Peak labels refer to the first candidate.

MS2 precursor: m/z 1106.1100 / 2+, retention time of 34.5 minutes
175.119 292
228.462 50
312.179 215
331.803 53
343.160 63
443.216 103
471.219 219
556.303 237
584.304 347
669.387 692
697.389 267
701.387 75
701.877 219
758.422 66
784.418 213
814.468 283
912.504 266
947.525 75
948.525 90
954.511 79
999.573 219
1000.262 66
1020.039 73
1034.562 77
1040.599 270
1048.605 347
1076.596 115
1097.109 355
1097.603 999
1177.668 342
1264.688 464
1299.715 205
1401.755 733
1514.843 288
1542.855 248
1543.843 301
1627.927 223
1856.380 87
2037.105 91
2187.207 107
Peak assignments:
- y1, 175.119
- y2, 312.179
- b4, 343.160
- y3, 443.216
- b5, 471.219
- y4, 556.303
- b6, 584.304
- y5, 669.387
- b7, 697.389
- y11^2, 701.387
- y6, 784.418
- y13^2, 814.468
- y7, 912.504
- b9, 947.525
- b10, 1034.562
- y8, 1040.599
- y18^2, 1048.605
- prec-H2O^2, 1097.109
- prec-NH3^2, 1097.603
- y9, 1177.668
- y10, 1264.688
- b12, 1299.715
- y11, 1401.755
- y12, 1514.843
- b14, 1542.855
- y13, 1627.927
- b18, 2037.105
Candidate peptides: {"DVGAQILLHSHKKDILMHR": 0.99}
Mods: none
Formula: C97H163N31O26S
Calculated mass: 2210.2106 Da
Mass error: -2.3 ppm
Intensity explained: 84%
Bond coverage: 16 of 18
Precursor neutral mass: 2210.205 Da

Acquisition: Taxonomy: Homo sapiens. Digestion was done with trypsin. Fragmentation: HCD.